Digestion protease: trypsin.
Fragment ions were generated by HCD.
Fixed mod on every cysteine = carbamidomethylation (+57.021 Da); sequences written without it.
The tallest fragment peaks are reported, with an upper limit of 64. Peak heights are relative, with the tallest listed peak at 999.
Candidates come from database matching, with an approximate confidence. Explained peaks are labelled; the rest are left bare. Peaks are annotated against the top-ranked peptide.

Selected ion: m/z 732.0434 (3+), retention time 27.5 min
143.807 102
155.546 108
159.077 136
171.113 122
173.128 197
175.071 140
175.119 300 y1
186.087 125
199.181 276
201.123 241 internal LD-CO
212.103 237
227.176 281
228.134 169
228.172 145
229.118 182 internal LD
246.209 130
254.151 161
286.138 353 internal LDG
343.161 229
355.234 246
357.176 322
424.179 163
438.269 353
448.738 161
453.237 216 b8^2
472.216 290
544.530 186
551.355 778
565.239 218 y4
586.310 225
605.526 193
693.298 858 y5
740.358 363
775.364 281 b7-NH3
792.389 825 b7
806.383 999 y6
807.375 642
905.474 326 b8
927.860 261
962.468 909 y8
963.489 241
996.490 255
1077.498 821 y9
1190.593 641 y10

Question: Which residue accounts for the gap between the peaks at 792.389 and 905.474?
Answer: The gap is 113.085, which matches leucine or isoleucine (L/I), residue mass 113.084.

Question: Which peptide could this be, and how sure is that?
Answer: [+42.0106]-SKTYGNVLVLDGVIQCTER
Match probability: 99%

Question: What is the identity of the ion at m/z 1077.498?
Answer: m/z 1077.498 is due to y9, that is, the last 9 residues (DGVIQCTER), charge 1+.